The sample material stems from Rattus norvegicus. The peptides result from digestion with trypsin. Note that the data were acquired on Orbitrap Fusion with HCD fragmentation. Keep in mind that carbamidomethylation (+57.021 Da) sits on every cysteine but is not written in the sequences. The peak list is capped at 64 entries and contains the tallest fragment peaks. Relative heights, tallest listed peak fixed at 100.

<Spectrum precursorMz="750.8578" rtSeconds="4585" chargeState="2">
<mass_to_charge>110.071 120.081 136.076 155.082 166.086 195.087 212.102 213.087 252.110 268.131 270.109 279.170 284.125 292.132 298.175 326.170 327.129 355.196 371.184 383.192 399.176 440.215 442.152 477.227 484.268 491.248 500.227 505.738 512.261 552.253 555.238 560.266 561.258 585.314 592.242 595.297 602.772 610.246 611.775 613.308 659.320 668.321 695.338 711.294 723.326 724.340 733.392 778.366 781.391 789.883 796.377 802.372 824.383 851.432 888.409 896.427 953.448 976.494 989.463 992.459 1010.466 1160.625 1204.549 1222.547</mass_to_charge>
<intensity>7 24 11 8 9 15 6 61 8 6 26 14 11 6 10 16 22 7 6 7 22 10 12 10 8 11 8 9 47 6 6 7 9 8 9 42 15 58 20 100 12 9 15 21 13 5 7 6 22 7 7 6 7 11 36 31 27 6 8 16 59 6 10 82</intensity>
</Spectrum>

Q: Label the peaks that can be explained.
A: 166.086 = y1, 279.170 = y2, 491.248 = y4, 888.409 = y9, 989.463 = y10, 195.087 = b2, 252.110 = b3, 399.176 = b4, 512.261 = b5, 613.308 = b6, 781.391 = b8, 896.427 = b9, 953.448 = b10, 477.227 = b10(2+), 1010.466 = b11, 505.738 = b11(2+), 1222.547 = b13, 611.775 = b13(2+), 668.321 = b14(2+), 595.297 = b6-H2O, 992.459 = b11-H2O, 1204.549 = b13-H2O, 602.772 = b13-H2O(2+), 659.320 = b14-H2O(2+), 371.184 = a4, 484.268 = a5, 585.314 = a6, 155.082 = int GP, 212.102 = int GGP, 213.087 = int PD, 270.109 = int GPD, 284.125 = int PAD, 326.170 = int PDI, 327.129 = int DGGP, 383.192 = int GPDI, 110.071 = immonium H, 120.081 = immonium F

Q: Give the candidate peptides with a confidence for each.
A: GHGFITPADGGPDIF
Certainty: 0.99